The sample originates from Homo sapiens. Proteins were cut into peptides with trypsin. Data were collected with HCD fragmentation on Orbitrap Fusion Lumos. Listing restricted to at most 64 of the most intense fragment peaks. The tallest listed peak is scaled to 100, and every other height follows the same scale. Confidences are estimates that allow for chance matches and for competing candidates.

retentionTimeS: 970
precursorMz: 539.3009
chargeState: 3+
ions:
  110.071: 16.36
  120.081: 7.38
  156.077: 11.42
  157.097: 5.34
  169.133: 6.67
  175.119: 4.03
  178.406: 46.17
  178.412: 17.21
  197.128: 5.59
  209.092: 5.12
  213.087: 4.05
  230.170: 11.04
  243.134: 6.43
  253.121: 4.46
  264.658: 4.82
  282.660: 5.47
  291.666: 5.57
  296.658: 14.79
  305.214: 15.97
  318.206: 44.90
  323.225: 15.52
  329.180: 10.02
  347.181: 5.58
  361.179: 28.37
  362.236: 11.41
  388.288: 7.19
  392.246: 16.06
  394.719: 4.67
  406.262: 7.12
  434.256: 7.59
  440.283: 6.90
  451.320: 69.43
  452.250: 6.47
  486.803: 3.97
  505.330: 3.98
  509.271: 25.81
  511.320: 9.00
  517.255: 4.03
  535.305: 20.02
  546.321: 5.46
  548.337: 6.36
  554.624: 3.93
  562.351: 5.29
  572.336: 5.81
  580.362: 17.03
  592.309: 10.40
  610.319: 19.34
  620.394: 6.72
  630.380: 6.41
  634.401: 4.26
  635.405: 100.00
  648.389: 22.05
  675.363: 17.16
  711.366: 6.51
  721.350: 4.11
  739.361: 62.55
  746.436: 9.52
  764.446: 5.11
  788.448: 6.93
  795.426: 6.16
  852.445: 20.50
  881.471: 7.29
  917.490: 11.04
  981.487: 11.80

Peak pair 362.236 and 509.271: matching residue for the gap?
Peak-to-peak difference 147.035; matches methionine (M) with oxidation, residue mass 147.035.

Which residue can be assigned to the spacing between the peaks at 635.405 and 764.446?
The spacing of 129.041 matches glutamate (E), whose residue mass is 129.043.

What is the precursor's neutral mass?
From (m/z − 1.00728) × 3 we get 1614.881 Da.

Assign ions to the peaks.
y3 (635.405); y1 (451.320); b4 (739.361); y3^2 (318.206); b2 (509.271); b5 (852.445); b3 (610.319); b4-CH4SO (675.363); whole tag (305.214); b6 (981.487); b1 (362.236); b6-CH4SO (917.490); b3-H2O (592.309); y4-H2O (746.436); b5-CH4SO (788.448); a4 (711.366); int. EL (243.134); b3-CH4SO (546.321); y4 (764.446); b4-H2O (721.350)

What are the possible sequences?
(tmtpro)-GM(ox)TELEPSK(tmtpro) (99%)

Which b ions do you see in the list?
b1, b2, b3, b4, b5 and b6.

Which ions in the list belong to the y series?
y1, y3 and y4.

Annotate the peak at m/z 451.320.
The annotation at m/z 451.320 is y1, which stands for the last residue (K), charge 1+.